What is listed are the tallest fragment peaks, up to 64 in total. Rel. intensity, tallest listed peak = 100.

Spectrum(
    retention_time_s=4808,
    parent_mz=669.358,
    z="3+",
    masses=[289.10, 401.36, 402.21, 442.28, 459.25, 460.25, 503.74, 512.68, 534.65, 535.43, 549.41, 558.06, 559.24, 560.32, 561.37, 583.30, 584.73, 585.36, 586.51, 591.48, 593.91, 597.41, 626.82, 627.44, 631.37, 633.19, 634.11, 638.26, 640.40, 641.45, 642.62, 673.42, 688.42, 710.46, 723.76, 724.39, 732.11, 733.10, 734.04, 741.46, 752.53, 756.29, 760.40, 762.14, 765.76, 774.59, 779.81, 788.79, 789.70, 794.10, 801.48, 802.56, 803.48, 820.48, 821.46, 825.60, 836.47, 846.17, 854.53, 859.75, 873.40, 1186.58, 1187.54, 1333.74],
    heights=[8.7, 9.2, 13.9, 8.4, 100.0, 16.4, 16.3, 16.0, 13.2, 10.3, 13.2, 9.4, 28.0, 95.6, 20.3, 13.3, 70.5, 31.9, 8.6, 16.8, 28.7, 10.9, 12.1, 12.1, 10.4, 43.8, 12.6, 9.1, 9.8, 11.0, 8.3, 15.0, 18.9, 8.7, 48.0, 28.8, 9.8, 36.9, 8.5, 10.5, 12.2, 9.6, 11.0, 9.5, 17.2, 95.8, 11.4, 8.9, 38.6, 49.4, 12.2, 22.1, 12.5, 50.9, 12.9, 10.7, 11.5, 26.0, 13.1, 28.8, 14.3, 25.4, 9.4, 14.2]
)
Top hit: PVLC[+57.0215]LGTLC[+57.0215]TAFLTGLNR
Assignment confidence: 90%
Alternatives: C[+57.0215]KITEVKGSIAEEVSSIR (5%)
Different peptides fit this precursor.
Modified residues: carbamidomethylation on C4 and carbamidomethylation on C9 | Formula: C88H148N24O25S2 | Calculated monoisotopic mass: 2005.0489 Da | Order not fixed by the main ion series: P1-L5, C9-A11, N17-R18
What each peak is (top candidate):
289.10 → y2
402.21 → y3
442.28 → y4-NH3 or a4
459.25 → y4
460.25 → y4 isotope
549.41 → b10-H2O++
560.32 → y5
561.37 → y5 isotope
583.30 → b5
584.73 → b11-H2O++
593.91 → b11++
633.19 → y11++
640.40 → b6
673.42 → y6
723.76 → b13++
741.46 → b7
774.59 → b14++
794.10 → b15-H2O++
820.48 → y7
821.46 → y7 isotope
836.47 → b8-H2O
854.53 → b8
859.75 → b16++
873.40 → y8-H2O
1186.58 → b11
1187.54 → b11 isotope
1333.74 → b12

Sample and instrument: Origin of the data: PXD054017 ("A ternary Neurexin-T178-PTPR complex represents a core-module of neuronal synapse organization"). The study's record names Mus musculus and Rattus norvegicus. Conditions of this sample: material: brain membrane fraction; treatment: affinity purification with anti-NRX1-3; method: Orbitrap Elite, CID top10. Enzyme: trypsin. Tandem mass spectra were obtained by CID. MS2 resolution: low (0.5 m/z tolerance).